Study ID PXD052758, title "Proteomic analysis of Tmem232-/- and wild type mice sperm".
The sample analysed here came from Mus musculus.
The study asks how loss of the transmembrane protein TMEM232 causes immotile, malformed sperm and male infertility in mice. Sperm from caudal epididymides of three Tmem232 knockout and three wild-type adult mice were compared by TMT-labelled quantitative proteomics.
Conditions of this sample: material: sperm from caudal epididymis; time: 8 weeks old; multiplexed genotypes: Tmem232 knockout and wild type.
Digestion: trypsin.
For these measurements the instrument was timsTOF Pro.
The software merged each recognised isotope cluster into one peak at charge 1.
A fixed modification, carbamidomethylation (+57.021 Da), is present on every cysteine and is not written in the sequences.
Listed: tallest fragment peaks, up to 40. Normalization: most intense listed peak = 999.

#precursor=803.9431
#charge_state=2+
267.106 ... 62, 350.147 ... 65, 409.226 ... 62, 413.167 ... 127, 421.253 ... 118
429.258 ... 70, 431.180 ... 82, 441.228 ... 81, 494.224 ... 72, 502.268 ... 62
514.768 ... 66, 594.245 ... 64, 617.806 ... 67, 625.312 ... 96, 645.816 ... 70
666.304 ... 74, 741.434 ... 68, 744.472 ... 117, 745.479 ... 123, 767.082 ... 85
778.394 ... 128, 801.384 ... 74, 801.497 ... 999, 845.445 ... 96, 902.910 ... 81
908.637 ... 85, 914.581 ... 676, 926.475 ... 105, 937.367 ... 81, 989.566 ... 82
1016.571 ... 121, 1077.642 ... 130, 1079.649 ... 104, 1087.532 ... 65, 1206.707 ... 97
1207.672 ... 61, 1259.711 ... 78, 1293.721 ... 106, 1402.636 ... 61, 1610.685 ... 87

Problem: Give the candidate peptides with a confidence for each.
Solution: VDVSEYLGPLLFVR (almost certain, 99%)

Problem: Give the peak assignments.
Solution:
  421.253 y3
  744.472 y6
  801.497 y7
  914.581 y8
  1077.642 y9
  1293.721 y11
  431.180 DVSE internal

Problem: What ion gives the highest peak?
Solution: m/z 801.497 is y7: the last 7 residues (GPLLFVR), charge 1+.

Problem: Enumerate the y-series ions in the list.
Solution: y3, y6, y7, y8, y9 and y11.

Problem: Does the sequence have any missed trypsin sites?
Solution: None were missed.